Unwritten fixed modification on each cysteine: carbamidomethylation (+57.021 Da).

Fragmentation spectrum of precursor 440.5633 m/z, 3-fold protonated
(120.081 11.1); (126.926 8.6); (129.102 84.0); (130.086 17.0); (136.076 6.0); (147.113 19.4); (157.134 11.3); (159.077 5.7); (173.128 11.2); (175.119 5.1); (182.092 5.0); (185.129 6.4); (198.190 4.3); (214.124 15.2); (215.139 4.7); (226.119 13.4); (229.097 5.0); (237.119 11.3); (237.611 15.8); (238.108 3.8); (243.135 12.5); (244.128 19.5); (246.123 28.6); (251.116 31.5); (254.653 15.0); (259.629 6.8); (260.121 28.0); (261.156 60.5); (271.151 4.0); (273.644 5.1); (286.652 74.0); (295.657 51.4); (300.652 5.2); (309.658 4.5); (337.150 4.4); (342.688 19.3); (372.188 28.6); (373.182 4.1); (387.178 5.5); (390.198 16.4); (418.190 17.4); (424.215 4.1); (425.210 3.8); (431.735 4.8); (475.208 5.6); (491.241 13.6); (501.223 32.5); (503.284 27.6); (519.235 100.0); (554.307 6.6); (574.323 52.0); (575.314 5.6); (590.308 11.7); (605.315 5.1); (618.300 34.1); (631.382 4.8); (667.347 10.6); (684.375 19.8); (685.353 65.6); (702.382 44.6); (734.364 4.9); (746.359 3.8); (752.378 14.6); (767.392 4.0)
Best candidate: NRM[+15.9949]TVQALENK [very high]
Modifications: oxidation on M3 | Formula: C53H94N18O19S | Precursor mass error: +1.3 ppm | Protein: Myosin-10 (Myh10, A0A2B4SU04) | Protein positions: 1867-1877 | Observed mass: 1318.668 Da | Residues whose order the peaks leave open: N1-R2
Assignments: y1-18 (129.102), y1-17 (130.086), y1 (147.113), internal AL-28 (157.134), internal AL (185.129), y4-18^2 (243.135), y2-17 (244.128), b4-18^2 (251.116), b4^2 (260.121), y2 (261.156), b2 (271.151), b5-18^2 (300.652), b5^2 (309.658), y6-18^2 (342.688), y3-18 (372.188), y3 (390.198), b3 (418.190), a4 (491.241), b4-18 (501.223), y4 (503.284), b4 (519.235), b5-64 (554.307), y5 (574.323), a5 (590.308), b5 (618.300), y6-18 (684.375), y6-17 (685.353), y6 (702.382), b6 (746.359)

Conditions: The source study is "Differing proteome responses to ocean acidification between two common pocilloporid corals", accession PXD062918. Organism(s): Stylophora pistillata. Proteolysis was carried out with trypsin. Precursor fragmentation: HCD.